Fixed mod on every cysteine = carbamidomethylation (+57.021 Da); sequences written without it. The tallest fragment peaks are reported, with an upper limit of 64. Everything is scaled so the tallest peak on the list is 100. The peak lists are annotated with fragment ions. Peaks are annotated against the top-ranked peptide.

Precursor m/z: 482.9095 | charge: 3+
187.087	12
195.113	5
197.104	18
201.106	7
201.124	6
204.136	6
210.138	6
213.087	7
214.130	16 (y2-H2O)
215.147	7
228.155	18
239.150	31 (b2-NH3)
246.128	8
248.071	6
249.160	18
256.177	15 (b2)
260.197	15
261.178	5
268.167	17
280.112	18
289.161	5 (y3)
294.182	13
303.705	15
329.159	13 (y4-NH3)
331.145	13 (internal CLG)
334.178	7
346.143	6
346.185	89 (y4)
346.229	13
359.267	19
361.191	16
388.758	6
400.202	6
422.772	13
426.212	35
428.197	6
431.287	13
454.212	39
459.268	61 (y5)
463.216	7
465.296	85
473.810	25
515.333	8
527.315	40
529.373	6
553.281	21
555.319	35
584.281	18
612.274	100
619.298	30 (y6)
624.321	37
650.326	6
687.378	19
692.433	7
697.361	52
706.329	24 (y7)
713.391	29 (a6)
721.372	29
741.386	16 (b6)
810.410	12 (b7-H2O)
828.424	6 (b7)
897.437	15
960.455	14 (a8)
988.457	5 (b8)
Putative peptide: VRPMAWSCLGGGR (prob. 99%)
Molecular formula: C61H99N21O16S2
Calculated mass: 1445.7020 Da
Error: +3.2 ppm
Intensity explained: 30%
Cleavages seen: 6 of 12
Observed mass: 1445.707 Da

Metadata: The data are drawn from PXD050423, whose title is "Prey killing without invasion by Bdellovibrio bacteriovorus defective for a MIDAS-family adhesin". Proteomics of empty E. coli prey bdelloplasts left after predation by a Bdellovibrio bacteriovorus mutant lacking the MIDAS adhesin gene bd0875. The aim was to show that predator proteins secreted during failed invasion remain in the dead prey. A single enriched sample was analysed. Conditions of this sample: organism: Escherichia coli prey with Bdellovibrio bacteriovorus predator; strain: B. bacteriovorus HD100 Δbd0875 on E. coli S17-1; material: empty bdelloplasts enriched by Percoll gradient; genotype: predator deletion of bd0875 (MIDAS adhesin). Digestion enzyme: trypsin. Mass spectrometer Q Exactive, fragmentation HCD.